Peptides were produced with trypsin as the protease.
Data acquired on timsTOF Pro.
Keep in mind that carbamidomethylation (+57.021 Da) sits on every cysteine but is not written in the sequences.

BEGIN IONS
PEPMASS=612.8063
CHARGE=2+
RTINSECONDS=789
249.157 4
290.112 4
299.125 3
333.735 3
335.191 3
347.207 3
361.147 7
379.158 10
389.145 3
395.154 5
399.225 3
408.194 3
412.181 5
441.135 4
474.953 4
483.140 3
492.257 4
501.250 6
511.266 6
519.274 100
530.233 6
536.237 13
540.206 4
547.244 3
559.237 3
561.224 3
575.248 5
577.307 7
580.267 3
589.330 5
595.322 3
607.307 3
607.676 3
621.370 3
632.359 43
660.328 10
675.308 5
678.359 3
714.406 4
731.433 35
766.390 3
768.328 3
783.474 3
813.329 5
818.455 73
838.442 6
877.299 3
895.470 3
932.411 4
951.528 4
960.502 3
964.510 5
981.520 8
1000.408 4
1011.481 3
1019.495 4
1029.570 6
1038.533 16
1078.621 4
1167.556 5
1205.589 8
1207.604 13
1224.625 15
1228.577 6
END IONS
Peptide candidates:
  GEGYSVIPSSTK (very strong)
PTMs: none
Elemental formula: C53H85N13O20
Error: -4.4 ppm
Cleavages seen: 7 of 11
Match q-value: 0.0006
Order not fixed by the main ion series: G1-E2, P8-S9, S10-K12
Peaks accounted for: 335.191 (y(3)), 519.274 (y(5)), 632.359 (y(6)), 731.433 (y(7)), 818.455 (y(8)), 981.520 (y(9)), 1038.533 (y(10)), 714.406 (y(7)-NH3), 511.266 (y(10)-NH3(2+)), 389.145 (b(4)-H2O), 575.248 (b(6)-H2O)